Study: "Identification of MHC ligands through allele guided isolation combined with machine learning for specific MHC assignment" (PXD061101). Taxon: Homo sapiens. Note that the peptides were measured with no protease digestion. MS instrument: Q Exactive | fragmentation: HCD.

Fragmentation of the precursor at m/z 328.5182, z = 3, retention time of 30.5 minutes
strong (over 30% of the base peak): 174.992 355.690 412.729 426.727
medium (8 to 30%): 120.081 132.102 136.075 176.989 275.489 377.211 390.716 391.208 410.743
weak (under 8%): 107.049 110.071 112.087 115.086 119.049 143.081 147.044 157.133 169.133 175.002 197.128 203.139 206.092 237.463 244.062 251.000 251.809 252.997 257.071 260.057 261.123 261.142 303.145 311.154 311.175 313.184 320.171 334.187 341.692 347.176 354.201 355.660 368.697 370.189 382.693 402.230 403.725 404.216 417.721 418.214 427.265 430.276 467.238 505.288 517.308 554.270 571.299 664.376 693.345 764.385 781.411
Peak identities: y1 = 132.102, y2 = 203.139, y4 = 430.276, y5 = 517.308, y6 = 664.376, y7^2+ = 410.743, b2 = 320.171, b3 = 467.238, b4 = 554.270, b5^2+ = 355.690, b6 = 781.411, b6^2+ = 391.208, b7^2+ = 426.727, y7-17^2+ = 402.230, b2-17 = 303.145, b5-17 = 693.345, b5-17^2+ = 347.176, b6-17 = 764.385, b6-17^2+ = 382.693, b7-18^2+ = 417.721, b7-17^2+ = 418.214, internal-AA-28 = 115.086, internal-AA = 143.081, Imm-R-17 = 112.087, Imm-F = 120.081, Imm-Y = 136.075
Proposed sequence: YRFSRAAL - 99%
Modifications: none
Backbone bonds with an ion: 7 of 7
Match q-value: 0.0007
Source protein: Mitochondrial import receptor subunit TOM22 homolog (TOMM22, Q9NS69)
Residues: 78-85
Organism: Homo sapiens